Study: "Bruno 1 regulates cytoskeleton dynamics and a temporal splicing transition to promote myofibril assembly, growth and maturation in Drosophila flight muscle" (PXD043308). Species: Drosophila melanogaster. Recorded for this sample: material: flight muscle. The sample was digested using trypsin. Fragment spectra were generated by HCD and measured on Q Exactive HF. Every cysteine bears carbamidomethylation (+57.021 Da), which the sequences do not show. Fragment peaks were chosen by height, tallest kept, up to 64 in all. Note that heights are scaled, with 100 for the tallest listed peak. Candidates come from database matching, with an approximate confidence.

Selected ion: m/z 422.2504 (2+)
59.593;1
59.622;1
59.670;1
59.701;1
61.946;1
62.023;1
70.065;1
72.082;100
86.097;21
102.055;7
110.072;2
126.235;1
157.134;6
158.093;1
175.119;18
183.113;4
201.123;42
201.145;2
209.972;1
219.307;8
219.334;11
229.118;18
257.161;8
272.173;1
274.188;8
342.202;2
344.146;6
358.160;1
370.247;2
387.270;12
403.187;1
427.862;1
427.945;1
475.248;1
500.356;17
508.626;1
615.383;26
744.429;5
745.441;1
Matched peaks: y1 (175.119), y2 (274.188), y3 (387.270), y4 (500.356), y5 (615.383), y6 (744.429), b2 (229.118), b3 (344.146), y1-NH3 (158.093), y2-NH3 (257.161), y3-NH3 (370.247), a2 (201.123), int(DII) (342.202), int(EDI) (358.160), V immonium (72.082), L/I immonium (86.097), E immonium (102.055)
Candidate sequences:
- VEDIIVR	99%
Matched intensity: 85%
Bonds covered: 6 of 6
Protein match: Z band alternatively spliced PDZ-motif protein 67, isoform G (Zasp67, Q9VT49)
Position in protein: 47-53
Species: Drosophila melanogaster